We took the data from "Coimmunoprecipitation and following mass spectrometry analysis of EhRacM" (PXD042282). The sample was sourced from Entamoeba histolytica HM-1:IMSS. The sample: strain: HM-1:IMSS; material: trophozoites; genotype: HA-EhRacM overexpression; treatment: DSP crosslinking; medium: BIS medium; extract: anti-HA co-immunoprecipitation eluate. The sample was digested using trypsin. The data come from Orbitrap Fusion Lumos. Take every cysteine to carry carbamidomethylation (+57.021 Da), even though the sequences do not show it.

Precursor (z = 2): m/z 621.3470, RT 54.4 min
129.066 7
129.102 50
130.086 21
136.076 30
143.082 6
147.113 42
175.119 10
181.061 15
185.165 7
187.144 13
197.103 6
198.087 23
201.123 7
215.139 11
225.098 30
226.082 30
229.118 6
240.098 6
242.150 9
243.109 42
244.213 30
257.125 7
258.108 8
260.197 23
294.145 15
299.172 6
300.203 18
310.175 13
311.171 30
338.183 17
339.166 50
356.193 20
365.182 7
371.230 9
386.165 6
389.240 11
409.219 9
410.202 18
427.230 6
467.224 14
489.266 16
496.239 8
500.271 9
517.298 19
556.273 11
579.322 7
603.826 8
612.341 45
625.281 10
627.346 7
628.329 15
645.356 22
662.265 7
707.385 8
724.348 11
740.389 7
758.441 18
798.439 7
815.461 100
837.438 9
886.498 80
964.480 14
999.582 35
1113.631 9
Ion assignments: 147.113 = y1 +K | 260.197 = y2 +L | 389.240 = y3 +E | 517.298 = y4 +Q | 645.356 = y5 +Q | 758.441 = y6 +L | 815.461 = y7 +G | 886.498 = y8 +A | 999.582 = y9 +L | 1113.631 = y10 +N | 243.109 = b2 +QN | 356.193 = b3 +L | 427.230 = b4 +A | 129.102 = y1-H2O | 130.086 = y1-NH3 | 371.230 = y3-H2O | 500.271 = y4-NH3 | 627.346 = y5-H2O | 628.329 = y5-NH3 | 798.439 = y7-NH3 | 225.098 = b2-H2O | 226.082 = b2-NH3 | 338.183 = b3-H2O | 339.166 = b3-NH3 | 409.219 = b4-H2O | 410.202 = b4-NH3 | 467.224 = b5-NH3 | 579.322 = b6-H2O | 707.385 = b7-H2O | 964.480 = b9-H2O | 612.341 = prec-H2O^2 | 129.066 = int. AG | 240.098 = int. QE-H2O | 242.150 = int. LQ | 257.125 = int. QQ | 258.108 = int. QE | 299.172 = int. NLA | 386.165 = int. QQE
Hits:
#1 QNLAGLQQELK, 0.99
Chemical formula: C53H92N16O18 | Calculated monoisotopic mass: 1240.6776 Da | Intensity explained: 72% | Backbone bonds with an ion: 10 of 10 | Taxon: Entamoeba histolytica | Measured neutral mass: 1240.679 Da
Probably co-isolated: SSKDEDM(ox)LTLVEADYK, charge 3, m/z 620.62; its peaks: 310.175 = y2 | 496.239 = y4 | 625.281 = y5 | 662.265 = b6 | 724.348 = y6 | 837.438 = y7